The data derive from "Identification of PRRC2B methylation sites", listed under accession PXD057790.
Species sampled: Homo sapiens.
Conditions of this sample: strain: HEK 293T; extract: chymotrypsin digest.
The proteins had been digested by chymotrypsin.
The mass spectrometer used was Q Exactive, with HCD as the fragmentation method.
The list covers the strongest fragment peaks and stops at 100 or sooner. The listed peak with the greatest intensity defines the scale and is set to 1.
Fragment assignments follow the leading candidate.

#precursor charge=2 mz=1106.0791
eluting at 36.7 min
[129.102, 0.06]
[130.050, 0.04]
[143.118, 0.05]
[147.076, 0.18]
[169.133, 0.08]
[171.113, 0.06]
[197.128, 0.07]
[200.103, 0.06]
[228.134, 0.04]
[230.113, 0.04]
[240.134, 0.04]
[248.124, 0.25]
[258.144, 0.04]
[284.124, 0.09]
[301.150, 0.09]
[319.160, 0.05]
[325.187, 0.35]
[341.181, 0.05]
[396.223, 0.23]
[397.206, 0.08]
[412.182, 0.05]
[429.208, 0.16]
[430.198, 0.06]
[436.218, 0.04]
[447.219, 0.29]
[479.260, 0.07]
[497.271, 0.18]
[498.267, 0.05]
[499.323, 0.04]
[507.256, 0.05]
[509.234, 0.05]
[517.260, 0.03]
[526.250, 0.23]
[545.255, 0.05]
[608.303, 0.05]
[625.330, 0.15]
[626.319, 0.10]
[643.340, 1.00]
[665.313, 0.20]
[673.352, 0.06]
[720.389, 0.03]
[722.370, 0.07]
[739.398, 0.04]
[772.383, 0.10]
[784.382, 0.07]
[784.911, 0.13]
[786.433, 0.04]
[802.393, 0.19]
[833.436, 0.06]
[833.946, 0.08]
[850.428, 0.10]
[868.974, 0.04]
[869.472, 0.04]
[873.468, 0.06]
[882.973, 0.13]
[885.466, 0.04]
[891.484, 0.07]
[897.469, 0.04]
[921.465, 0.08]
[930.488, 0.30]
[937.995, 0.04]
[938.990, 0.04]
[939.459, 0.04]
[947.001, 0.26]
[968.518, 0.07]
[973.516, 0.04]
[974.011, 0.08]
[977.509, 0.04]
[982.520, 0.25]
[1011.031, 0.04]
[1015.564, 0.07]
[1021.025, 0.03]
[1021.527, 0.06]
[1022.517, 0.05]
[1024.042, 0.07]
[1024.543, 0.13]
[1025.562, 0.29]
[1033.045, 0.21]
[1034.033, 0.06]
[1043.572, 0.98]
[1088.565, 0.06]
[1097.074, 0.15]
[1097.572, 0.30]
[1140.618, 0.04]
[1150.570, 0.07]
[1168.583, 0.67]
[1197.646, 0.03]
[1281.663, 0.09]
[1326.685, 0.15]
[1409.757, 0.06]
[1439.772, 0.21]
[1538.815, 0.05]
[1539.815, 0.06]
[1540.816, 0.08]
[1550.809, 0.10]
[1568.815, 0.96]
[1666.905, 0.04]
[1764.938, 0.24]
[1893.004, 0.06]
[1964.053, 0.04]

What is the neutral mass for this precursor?
Mass (neutral) 2210.144 Da, computed as (m/z − 1.00728) × 2.

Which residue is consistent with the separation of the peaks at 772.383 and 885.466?
Observed 113.083, residue mass 113.084, matched to leucine or isoleucine (L/I).

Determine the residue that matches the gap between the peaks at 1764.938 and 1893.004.
A difference of 128.066 is observed; it matches glutamine (Q), residue mass 128.059.

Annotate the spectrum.
y1-17 (130.050), a2 (143.118), y1 (147.076), internal-PV-28 (169.133), b2 (171.113), internal-PV (197.128), internal-QA (200.103), internal-VQ (228.134), y2-18 (230.113), b3-18 (240.134), y2 (248.124), b3 (258.144), internal-PGE (284.124), y3-18 (301.150), y3 (319.160), internal-PVQ (325.187), b4-18 (341.181), internal-PVQA (396.223), internal-LPGE (397.206), y4-18 (429.208), y4 (447.219), internal-PVQAT (497.271), internal-KEKL (499.323), a6 (517.260), internal-PGELE (526.250), b6 (545.255), y6-18 (625.330), y6-17 (626.319), y6 (643.340), b7 (673.352), b14(2+) (720.389), y7 (772.383), b8-18 (784.382), b15(2+) (784.911), b8 (802.393), b16(2+) (833.436), y15(2+) (833.946), b17(2+) (882.973), y8 (885.466), b9 (930.488), b18-18(2+) (937.995), b18(2+) (947.001), b19-18(2+) (973.516), b19-17(2+) (974.011), y18(2+) (977.509), b19(2+) (982.520), y19(2+) (1021.025), y19(2+) M+1 (1021.527), b20-18(2+) (1024.042), b20-18(2+) M+1 (1024.543), b10-18 (1025.562), b20(2+) (1033.045), b10 (1043.572), p-18(2+) (1097.074), p-17(2+) (1097.572), b11 (1140.618), y11-18 (1150.570), y11 (1168.583), b12 (1197.646), y12 (1281.663), b13 (1326.685), y13 (1409.757), b14 (1439.772), y14 (1538.815), y14 M+1 (1539.815), a15 (1540.816), b15-18 (1550.809), b15 (1568.815), y15 (1666.905), b17 (1764.938), b18 (1893.004)

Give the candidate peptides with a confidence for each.
  GLSTGEKEKLPGELEPVQATQ | very strong, 99%

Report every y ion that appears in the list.
y1, y2, y3, y4, y6, y7, y8, y11, y12, y13, y14, y15, y18 and y19.

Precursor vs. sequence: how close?
Calc. m/z 1106.0788, error +0.3 ppm.

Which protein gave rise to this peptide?
Eukaryotic translation initiation factor 3 subunit G (EIF3G, O75821), residues 187 to 207.

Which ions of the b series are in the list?
b2, b3, b6, b7, b8, b9, b10, b11, b12, b13, b14, b15, b16, b17, b18, b19 and b20.